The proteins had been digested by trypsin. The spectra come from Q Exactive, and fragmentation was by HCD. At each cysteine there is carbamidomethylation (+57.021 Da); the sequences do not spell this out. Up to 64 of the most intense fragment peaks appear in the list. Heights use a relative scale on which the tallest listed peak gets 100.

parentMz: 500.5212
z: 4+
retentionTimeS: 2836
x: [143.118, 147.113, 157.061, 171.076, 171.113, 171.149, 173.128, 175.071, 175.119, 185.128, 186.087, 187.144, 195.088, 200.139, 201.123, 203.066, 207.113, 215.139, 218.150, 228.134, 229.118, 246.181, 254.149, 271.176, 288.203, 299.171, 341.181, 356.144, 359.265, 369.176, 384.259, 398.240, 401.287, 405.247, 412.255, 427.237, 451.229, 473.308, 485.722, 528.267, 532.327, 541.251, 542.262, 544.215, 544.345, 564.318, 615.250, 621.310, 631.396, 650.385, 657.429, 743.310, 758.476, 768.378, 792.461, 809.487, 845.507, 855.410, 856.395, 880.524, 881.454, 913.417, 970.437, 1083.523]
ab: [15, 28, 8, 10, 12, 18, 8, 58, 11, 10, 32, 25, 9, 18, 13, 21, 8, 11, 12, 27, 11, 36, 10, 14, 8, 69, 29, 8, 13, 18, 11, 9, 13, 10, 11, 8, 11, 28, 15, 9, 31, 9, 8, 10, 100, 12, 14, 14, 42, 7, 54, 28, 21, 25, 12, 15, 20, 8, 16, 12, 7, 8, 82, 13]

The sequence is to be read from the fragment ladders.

Precursor m/z = 500.5212, charge = 4+, neutral mass = 1998.056 Da.

y series (read from the C-terminus; start 19.018, water plus a proton):
y1 147.113: +128.095 = K
y2 246.181: +99.068 = V
y3 359.265: +113.084 = L/I
y4 473.308: +114.043 = N
y5 544.345: +71.037 = A
y6 657.429: +113.084 = L/I
y7 758.476: +101.047 = T
y8 845.507: +87.031 = S
From the final y ion to the whole peptide (MH+): 1153.56 = a gap, left open

Take a proton (1.007) as the start and read the b series from the N-terminus:
b2 203.066: +202.059 = a gap that may be A + M, or D + S (this step gives no order)
b 544.215: +341.149 = a gap, left open
b 615.250: +71.035 = A
b 743.310: +128.060 = Q
b 856.395: +113.085 = L/I
b 913.417: +57.022 = G
b 970.437: +57.020 = G
b 1083.523: +113.086 = L/I

Across the two ladders, b 1083.523 to the complement of y 845.507: 71.04 = A

So far the sequence reads [202.059 Da][341.149 Da]AQLGGLASTLANLVK, with masses in place of the unread parts. I and L are not distinguished.

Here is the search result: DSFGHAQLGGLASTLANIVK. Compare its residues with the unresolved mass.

DS weighs 202.059, for the gap of 202.059.
FGH weighs 341.149, for the gap of 341.149.
Calculated mass 1998.053 Da; observed 1998.056 Da.

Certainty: 0.99
Peak identities: 147.113 -> y1, 246.181 -> y2, 359.265 -> y3, 473.308 -> y4, 544.345 -> y5, 657.429 -> y6, 758.476 -> y7, 845.507 -> y8, 203.066 -> b2, 544.215 -> b5, 615.250 -> b6, 743.310 -> b7, 856.395 -> b8, 913.417 -> b9, 970.437 -> b10, 485.722 -> b10²⁺, 1083.523 -> b11, 542.262 -> b11²⁺, 175.071 -> a2, 143.118 -> internal-LG-CO, 171.113 -> internal-LG, 185.128 -> internal-LA, 186.087 -> internal-AN, 187.144 -> internal-TL-CO, 195.088 -> internal-GH, 200.139 -> internal-NI-CO, 215.139 -> internal-TL, 228.134 -> internal-NI, 299.171 -> internal-QLG, 398.240 -> internal-ANIV, 412.255 -> internal-LANI